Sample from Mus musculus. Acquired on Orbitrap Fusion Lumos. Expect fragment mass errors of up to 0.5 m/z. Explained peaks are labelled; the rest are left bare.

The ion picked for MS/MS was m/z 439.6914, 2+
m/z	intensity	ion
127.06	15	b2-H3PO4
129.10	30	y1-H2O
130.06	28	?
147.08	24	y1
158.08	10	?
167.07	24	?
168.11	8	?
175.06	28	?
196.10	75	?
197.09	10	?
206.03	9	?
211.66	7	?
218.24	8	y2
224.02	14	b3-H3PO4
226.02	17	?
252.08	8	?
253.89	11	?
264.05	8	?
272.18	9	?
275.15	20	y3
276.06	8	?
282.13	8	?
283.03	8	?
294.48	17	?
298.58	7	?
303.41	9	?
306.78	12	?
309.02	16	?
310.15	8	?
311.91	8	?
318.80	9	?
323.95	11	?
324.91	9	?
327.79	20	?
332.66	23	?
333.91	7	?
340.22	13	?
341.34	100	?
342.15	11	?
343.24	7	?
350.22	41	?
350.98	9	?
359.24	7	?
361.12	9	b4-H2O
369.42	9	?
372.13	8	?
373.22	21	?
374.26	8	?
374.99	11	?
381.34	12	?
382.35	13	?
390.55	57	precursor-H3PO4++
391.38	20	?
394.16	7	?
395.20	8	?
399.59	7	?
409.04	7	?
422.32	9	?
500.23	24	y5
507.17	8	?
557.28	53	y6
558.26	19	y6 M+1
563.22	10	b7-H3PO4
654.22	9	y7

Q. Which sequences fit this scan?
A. GS[+79.9663]PGPQGAK, confident, 99%

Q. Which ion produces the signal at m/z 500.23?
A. At m/z 500.23 the ion is y5, which denotes the last 5 residues (PQGAK), charge 1+.

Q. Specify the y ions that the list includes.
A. y1, y2, y3, y5, y6 and y7.

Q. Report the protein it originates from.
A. Treacle protein (Tcof1, O08784), residues 1241 to 1249.